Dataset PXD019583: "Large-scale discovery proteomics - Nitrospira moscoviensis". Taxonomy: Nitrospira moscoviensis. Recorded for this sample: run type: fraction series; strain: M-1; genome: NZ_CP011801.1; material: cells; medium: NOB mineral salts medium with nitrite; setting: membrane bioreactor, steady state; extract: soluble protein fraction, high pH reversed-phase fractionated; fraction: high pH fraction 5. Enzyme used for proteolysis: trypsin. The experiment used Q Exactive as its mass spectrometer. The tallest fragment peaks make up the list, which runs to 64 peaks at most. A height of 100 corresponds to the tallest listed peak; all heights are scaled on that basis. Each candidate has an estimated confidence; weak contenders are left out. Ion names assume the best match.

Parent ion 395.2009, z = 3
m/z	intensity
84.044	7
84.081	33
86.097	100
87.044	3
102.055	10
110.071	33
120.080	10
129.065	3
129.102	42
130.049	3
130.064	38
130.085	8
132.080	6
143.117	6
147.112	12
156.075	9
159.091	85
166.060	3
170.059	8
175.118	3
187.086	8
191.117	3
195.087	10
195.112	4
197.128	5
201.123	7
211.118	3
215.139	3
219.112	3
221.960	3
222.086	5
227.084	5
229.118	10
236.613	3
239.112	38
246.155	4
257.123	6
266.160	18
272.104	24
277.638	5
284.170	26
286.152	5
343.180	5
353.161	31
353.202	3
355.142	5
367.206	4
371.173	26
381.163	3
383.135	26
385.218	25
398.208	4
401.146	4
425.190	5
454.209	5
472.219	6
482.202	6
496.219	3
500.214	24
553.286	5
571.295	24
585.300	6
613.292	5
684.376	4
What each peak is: 147.11 (y1 +K), 284.17 (y2 +H), 385.22 (y3 +T), 571.30 (y4 +W), 286.15 (y4²⁺), 684.38 (y5 +I), 272.10 (b2 +C[Pyro-carbamidomethyl]K), 371.17 (b3 +V), 500.21 (b4 +E), 613.29 (b5 +I), 129.10 (y1-H2O), 130.09 (y1-NH3), 266.16 (y2-H2O), 367.21 (y3-H2O), 553.29 (y4-H2O), 277.64 (y4-NH3²⁺), 398.21 (y6-H2O²⁺), 353.16 (b3-H2O), 482.20 (b4-H2O), 343.18 (a3), 472.22 (a4), 585.30 (a5), 201.12 (VE-CO internal), 211.12 (TH-CO internal), 229.12 (VE internal), 239.11 (TH internal), 425.19 (WTH internal), 84.04 (immonium E-H2O), 84.08 (immonium K-NH3), 86.10 (immonium L/I), 102.06 (immonium E), 110.07 (immonium H), 159.09 (immonium W)
ID: C[Pyro-carbamidomethyl]KVEIWTHK 75%; other 25%